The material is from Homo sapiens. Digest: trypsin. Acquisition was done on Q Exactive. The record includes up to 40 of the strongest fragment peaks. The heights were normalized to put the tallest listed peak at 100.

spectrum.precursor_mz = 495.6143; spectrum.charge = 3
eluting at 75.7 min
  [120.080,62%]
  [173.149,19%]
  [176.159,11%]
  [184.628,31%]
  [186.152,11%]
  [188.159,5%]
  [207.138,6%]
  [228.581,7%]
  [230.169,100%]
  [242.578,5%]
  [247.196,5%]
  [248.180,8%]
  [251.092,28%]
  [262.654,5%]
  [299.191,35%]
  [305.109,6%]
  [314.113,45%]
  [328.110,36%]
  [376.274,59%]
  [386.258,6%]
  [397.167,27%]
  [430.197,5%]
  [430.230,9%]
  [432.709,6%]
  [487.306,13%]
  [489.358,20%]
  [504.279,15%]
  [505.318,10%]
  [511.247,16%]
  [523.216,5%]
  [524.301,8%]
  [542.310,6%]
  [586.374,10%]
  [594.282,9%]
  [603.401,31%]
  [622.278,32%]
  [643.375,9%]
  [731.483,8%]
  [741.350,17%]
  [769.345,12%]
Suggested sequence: [+229.1629]-S[+79.9663]PQFINLK[+229.1629], 99%
Modifications: a TMT 6/10/11-plex tag on the N-terminus, phosphorylation on S1 and a TMT 6/10/11-plex tag on K8
Monoisotopic mass: 1483.8206 Da
Mass error: +0.3 ppm
Intensity explained: 51%
Backbone bonds with an ion: 6 of 7
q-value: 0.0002
Order not shown by the fragments: P2-Q3
Ion assignments:
m/z 120.080: imm. F
m/z 230.169: tag ion
m/z 376.274: y1
m/z 397.167: b1
m/z 489.358: y2
m/z 524.301: b3-H3PO4
m/z 586.374: y3-NH3
m/z 594.282: a3
m/z 603.401: y3
m/z 622.278: b3
m/z 741.350: a4
m/z 769.345: b4